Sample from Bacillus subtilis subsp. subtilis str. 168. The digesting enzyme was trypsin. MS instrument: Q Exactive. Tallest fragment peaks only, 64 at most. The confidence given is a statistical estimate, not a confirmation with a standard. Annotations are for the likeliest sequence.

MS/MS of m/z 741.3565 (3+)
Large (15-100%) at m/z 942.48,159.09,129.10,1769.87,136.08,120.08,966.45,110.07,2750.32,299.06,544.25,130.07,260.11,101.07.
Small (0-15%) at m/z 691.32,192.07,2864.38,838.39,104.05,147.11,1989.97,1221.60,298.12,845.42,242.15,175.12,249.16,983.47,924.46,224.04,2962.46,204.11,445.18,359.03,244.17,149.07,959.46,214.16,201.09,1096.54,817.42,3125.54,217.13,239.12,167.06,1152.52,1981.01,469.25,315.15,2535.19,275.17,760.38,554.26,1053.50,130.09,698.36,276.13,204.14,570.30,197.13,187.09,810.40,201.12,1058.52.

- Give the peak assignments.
  * 147.11 = y1 +K
* 275.17 = y3 +GA
* 469.25 = y5 +GH
* 570.30 = y6 +T
* 698.36 = y7 +Q
* 845.42 = y8 +F
* 942.48 = y9 +P
* 445.18 = b4
* 544.25 = b5 +V
* 691.32 = b6 +F
* 838.39 = b7 +F
* 966.45 = b8 +Q
* 1152.52 = b9 +W
* 129.10 = y1-H2O
* 130.09 = y1-NH3
* 201.12 = y2-NH3
* 924.46 = y9-H2O
* 1053.50 = y10-NH3
* 810.40 = a7
* 276.13 = internal FQ
* 315.15 = internal QW
* 101.07 = immonium Q
* 110.07 = immonium H
* 120.08 = immonium F
* 136.08 = immonium Y
* 159.09 = immonium W

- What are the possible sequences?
  GSYHVFFQWQPFQTGHGAK - 0.99

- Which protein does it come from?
  Sucrose-6-phosphate hydrolase (sacA, P07819), residues 52 to 70.

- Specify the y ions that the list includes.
  y1, y3, y5, y6, y7, y8 and y9.

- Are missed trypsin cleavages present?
  No missed cleavages.

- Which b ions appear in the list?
  b4, b5, b6, b7, b8 and b9.